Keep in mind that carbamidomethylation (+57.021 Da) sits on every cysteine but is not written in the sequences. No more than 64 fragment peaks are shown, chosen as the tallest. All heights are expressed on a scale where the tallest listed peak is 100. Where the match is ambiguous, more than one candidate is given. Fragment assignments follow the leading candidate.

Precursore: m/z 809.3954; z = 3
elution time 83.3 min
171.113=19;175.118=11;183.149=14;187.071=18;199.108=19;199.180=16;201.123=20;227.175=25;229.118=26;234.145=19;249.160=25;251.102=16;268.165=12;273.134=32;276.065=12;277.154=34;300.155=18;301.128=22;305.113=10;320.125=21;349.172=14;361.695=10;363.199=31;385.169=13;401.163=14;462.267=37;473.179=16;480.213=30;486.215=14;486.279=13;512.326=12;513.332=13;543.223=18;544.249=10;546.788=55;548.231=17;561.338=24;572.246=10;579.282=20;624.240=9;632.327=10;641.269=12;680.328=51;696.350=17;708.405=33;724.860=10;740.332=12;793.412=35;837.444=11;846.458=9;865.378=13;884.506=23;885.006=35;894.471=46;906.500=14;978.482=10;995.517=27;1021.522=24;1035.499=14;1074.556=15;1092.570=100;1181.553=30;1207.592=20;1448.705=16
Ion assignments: [(234.145, "y2"), (249.160, "a2"), (268.165, "internal IGP"), (277.154, "b2"), (349.172, "y3"), (480.213, "y4"), (579.282, "y5"), (680.328, "y6"), (696.350, "y12²⁺"), (724.860, "y13²⁺"), (793.412, "y7"), (906.500, "y8"), (978.482, "b8"), (1021.522, "y9"), (1035.499, "b9"), (1181.553, "y10"), (1448.705, "y13")]
Peptide: YLVSQNCIGPLCDLLTVMDSK
Est. probability: 99%
Formula: C104H172N26O34S3
Calculated mass: 2425.1691 Da
Error: -2.0 ppm
Intensity explained: 28%

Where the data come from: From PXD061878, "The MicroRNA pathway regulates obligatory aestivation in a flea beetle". The sample derives from Psylliodes chrysocephalus. Recorded for this sample: material: whole body, adult females (pool of 4). Proteolytic enzyme: trypsin. MS/MS on Q Exactive, fragmentation by HCD.